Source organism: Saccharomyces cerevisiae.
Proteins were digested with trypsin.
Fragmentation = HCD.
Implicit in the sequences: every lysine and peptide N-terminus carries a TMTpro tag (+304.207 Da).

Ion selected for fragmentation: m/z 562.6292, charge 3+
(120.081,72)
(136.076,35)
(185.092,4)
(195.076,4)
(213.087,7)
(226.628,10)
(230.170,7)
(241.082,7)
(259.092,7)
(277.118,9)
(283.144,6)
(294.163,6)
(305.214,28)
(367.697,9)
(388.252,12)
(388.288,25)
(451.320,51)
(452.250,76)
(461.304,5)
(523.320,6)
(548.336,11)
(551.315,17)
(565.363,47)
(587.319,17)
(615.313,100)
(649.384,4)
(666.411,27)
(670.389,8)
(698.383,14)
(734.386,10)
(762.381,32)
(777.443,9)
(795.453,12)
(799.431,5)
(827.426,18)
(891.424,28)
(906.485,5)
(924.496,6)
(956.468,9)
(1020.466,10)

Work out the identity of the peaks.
{"451.320": "y1 +K", "565.363": "y2 +N", "666.411": "y3 +T", "795.453": "y4 +E", "924.496": "y5 +E", "452.250": "b1 +M[Oxidation]", "615.313": "b2 +Y", "762.381": "b3 +F", "891.424": "b4 +E", "1020.466": "b5 +E", "548.336": "y2-17", "649.384": "y3-17", "777.443": "y4-18", "906.485": "y5-18", "551.315": "b2-64", "698.383": "b3-64", "827.426": "b4-64", "956.468": "b5-64", "587.319": "a2", "734.386": "a3", "241.082": "internal-EE-18", "259.092": "internal-EE", "277.118": "internal-FE", "120.081": "imm F", "136.076": "imm Y", "305.214": "cleaved tag"}

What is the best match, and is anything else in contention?
M[Oxidation]YFEETNK
Confidence: 99%
Other possibilities: none in contention

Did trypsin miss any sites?
The peptide contains none.

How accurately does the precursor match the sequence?
The theoretical m/z is 562.6282, which gives an error of +1.8 ppm.